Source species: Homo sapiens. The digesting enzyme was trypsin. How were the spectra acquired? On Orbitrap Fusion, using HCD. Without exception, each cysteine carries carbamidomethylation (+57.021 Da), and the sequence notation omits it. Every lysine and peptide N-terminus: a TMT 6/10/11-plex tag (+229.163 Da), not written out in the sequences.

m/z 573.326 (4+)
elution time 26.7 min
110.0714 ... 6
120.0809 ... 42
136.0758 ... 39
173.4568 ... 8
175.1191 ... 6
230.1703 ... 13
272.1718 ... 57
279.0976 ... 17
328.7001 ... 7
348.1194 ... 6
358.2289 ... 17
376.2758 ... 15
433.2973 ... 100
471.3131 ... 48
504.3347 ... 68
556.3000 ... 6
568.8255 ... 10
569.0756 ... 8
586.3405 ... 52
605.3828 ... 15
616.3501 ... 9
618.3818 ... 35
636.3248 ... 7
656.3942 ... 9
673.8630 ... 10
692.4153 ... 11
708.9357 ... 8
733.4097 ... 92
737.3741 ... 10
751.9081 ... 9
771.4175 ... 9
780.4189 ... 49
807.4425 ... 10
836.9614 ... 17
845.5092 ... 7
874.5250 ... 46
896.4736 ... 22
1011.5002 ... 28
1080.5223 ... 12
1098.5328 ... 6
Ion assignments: imm(H) = 110.0714 | imm(F) = 120.0809 | y(1) = 175.1191 | intact tag = 230.1703 | b(1) = 358.2289 | b(2) = 471.3131 | parent-H2O++++ = 568.8255 | parent-NH3++++ = 569.0756 | y(7)++ = 616.3501 | b(3) = 618.3818 | y(4) = 636.3248 | y(8)++ = 673.8630 | b(9)++ = 708.9357 | y(5) = 737.3741 | y(10)++ = 751.9081 | y(11)-H2O++ = 771.4175 | y(11)++ = 780.4189 | y(12)++ = 836.9614 | b(6) = 845.5092
Leading candidate: QIFLGGVDKHTQFWR - almost certain
Molecular formula: C102[13C]8H166N26[15N]2O25; Theoretical neutral mass: 2289.2788 Da; Explained intensity: 34%; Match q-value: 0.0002; Measured neutral mass: 2289.275 Da